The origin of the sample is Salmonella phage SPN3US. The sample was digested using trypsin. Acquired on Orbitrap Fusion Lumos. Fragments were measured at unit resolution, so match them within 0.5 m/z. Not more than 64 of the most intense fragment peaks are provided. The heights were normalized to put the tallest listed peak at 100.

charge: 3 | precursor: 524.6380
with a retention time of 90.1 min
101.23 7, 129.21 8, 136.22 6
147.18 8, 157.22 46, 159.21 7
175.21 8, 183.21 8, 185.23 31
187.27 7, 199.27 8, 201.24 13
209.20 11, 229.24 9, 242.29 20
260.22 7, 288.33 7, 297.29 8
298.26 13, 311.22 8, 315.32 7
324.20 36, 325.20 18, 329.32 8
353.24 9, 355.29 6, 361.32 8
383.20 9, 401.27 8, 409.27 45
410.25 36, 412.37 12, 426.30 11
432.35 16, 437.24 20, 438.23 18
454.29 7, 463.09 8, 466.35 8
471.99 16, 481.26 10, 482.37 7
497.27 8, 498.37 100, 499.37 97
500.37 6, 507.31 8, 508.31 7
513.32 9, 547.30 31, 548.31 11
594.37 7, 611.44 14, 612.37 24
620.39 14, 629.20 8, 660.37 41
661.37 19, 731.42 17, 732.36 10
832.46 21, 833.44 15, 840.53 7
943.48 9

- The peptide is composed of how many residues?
  Its length is 15 residues.

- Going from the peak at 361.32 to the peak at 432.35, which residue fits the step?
  The gap equals 71.03 and corresponds to alanine (A), which has a residue mass of 71.04.

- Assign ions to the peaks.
  147.18 y1 +K, 260.22 y2 +I, 361.32 y3 +T, 432.35 y4 +A, 547.30 y5 +D, 660.37 y6 +I, 731.42 y7 +A, 832.46 y8 +T, 481.26 y9++ +Q, 185.23 b2 +AL, 298.26 b3 +I, 426.30 b4 +Q, 513.32 b5 +S, 612.37 b6 +V, 943.48 y9-NH3, 409.27 b4-NH3, 594.37 b6-H2O, 412.37 b8-H2O++, 157.22 a2, 548.31 y5 M+1, 661.37 y6 M+1, 732.36 y7 M+1, 833.44 y8 M+1

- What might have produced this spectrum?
  ALIQSVQTAIDATIK (confidence 99%)

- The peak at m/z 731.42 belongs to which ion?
  m/z 731.42 is due to y7, that is, the last 7 residues (AIDATIK), charge 1+.